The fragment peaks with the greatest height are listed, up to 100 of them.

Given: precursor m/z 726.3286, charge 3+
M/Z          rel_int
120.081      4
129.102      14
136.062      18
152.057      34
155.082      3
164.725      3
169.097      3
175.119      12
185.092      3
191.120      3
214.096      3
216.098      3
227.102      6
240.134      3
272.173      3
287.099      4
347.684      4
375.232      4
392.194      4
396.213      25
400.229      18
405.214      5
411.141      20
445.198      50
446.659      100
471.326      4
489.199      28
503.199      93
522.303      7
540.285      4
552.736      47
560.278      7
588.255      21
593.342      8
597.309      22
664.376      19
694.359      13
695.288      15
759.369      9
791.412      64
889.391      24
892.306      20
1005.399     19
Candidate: RHS(ph)C(cam)AEALVALPPGAS(ph)PQR
How sure: 99%
Monoisotopic mass: 2175.9650 Da; Precursor mass error: -0.5 ppm; Backbone bonds with an ion: 9 of 18; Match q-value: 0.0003; Source protein: Nuclear factor of activated T-cells, cytoplasmic 2 (NFATC2, Q13469); Position in protein: 253-271; Observed mass: 2175.964 Da
Fragment matches: PG internal 155.082, y1 175.119, y7-H3PO4^2 347.684, y8-H3PO4^2 396.213, y3 400.229, b6^2 411.141, y8^2 445.198, b7^2 446.659, b8^2 503.199, y5-H3PO4 540.285, b9^2 552.736, b10^2 588.255, y6-H3PO4 597.309, y7-H3PO4 694.359, y6 695.288, y8-H3PO4 791.412, y8 889.391, b7 892.306, b8 1005.399

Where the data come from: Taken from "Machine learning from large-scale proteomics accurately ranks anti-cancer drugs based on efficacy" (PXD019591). Taxon: Homo sapiens. The proteins had been digested by trypsin. Tandem mass spectra were obtained on Q Exactive Plus.